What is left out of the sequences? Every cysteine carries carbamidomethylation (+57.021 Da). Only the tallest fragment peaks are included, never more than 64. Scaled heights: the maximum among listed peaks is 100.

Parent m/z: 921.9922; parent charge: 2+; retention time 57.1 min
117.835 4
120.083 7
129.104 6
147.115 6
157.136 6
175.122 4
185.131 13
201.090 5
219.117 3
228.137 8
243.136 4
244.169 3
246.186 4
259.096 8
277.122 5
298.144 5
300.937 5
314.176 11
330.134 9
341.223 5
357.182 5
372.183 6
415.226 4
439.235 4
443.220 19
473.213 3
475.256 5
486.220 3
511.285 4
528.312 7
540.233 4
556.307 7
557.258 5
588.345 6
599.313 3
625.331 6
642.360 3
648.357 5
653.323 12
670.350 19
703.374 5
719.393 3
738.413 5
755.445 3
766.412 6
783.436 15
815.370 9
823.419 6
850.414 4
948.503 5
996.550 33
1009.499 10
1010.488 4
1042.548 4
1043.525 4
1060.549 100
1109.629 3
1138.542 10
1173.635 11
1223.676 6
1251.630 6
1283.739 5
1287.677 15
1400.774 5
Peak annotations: y9 = 1060.549, y9-CH4SO = 996.550, b4 = 443.220, b6 = 670.350, b7 = 783.436, y11 = 1287.677, b2 = 185.131, b6-NH3 = 653.323, y10 = 1173.635, b3 = 314.176, internal AEE = 330.134, internal LN = 228.137, internal EE = 259.096, b5 = 556.307, a5 = 528.312, y11-CH4SO = 1223.676, internal EEL = 372.183, y5 = 588.345, a2 = 157.136, y1 = 147.115, y1-H2O = 129.104, b7-NH3 = 766.412, y12 = 1400.774, internal LNI = 341.223, y6 = 703.374, internal AE = 201.090, internal ELN = 357.182, y4 = 475.256, a4 = 415.226, y2 = 246.186, y7 = 850.414, y9-H2O = 1042.548, internal EL = 243.136, y9-NH3 = 1043.525, y10-CH4SO = 1109.629, a7 = 755.445, internal PLM(+15.99)D = 473.213
Likeliest peptide: LAEELNIPLM(+15.99)DLNDVK - 99%
Calculated monoisotopic mass: 1841.9445 Da | Mass error: +13.8 ppm | Cleavages seen: 12 of 15 | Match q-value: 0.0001 | Protein match: Ribose-5-phosphate isomerase A (rpiA, A0A1D2L1I5) | Position in protein: 58-73 | Residues whose order the peaks leave open: L1-A2, P8-L9, N13-D14

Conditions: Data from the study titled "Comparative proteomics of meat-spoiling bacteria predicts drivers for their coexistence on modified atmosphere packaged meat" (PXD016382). Sample details: material: bacterial cells; medium: meat simulation medium; time: exponential growth phase. The enzyme used for digestion was trypsin. Which instrument and fragmentation? Q Exactive HF-X and HCD.